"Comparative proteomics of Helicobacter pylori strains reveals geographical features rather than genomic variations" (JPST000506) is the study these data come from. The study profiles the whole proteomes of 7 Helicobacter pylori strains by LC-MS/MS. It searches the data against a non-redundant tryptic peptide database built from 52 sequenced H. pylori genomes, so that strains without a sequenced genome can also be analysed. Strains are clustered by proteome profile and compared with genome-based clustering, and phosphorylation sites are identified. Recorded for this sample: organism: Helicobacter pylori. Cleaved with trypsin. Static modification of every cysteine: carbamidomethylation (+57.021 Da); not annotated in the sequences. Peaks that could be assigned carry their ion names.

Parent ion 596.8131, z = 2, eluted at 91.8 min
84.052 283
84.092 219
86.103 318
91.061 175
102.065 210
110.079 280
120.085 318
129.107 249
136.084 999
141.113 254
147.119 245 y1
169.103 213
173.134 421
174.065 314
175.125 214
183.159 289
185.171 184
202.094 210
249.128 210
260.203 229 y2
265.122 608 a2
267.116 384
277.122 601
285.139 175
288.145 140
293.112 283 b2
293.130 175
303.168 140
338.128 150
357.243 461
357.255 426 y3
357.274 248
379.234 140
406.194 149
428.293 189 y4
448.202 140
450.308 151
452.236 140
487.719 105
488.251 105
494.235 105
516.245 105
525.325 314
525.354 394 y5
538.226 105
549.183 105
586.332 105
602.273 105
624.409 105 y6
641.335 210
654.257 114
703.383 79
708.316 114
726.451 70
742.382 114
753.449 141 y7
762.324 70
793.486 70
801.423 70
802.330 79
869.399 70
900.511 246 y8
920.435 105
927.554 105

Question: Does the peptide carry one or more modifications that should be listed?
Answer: No modifications to list.

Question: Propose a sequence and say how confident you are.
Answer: YEFEVPAPLK
Match confidence: near certain

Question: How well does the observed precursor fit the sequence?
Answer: The error is -5.0 ppm relative to the theoretical m/z of 596.8161.

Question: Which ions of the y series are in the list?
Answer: y1, y2, y3, y4, y5, y6, y7 and y8.

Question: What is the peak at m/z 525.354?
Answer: m/z 525.354: y5, the last 5 residues (PAPLK), charge 1+.

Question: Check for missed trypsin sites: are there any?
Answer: Missed sites: 0.